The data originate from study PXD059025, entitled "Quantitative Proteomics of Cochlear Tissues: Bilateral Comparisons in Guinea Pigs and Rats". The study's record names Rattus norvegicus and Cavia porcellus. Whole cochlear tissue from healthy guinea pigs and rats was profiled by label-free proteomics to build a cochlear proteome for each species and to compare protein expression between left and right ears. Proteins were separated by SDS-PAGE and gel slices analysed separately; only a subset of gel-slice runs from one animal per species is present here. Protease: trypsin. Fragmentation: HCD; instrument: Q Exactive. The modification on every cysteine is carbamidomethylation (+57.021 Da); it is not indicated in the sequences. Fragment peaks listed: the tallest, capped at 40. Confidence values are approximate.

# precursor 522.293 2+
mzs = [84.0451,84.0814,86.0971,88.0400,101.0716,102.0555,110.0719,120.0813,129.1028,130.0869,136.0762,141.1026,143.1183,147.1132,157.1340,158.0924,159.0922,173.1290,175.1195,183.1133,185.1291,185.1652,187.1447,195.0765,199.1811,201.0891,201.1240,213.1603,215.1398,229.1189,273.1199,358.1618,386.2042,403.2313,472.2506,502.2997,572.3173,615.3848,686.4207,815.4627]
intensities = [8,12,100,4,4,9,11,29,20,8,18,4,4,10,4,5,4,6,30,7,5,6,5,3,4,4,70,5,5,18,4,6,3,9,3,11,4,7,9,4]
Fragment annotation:
- 84.0451: immonium E-H2O
- 86.0971: immonium L/I
- 88.0400: a_1
- 102.0555: immonium E
- 157.1340: int. AL-CO
- 158.0924: y_1-NH3
- 175.1195: y_1
- 185.1291: int. AL
- 185.1652: int. LV-CO
- 201.0891: int. EA
- 201.1240: a_2
- 213.1603: int. LV
- 229.1189: b_2
- 273.1199: y_2-NH3
- 358.1618: b_3
- 386.2042: y_3-NH3
- 403.2313: y_3
- 502.2997: y_4
- 615.3848: y_5
- 686.4207: y_6
- 815.4627: y_7
Match: DLEALVLDR
Posterior probability: 99%
Competing matches: none close
PTMs: none | Chemical formula: C45H78N12O16 | Calculated monoisotopic mass: 1042.5659 Da | Cleavages seen: 6 of 8 | Organism: Cavia porcellus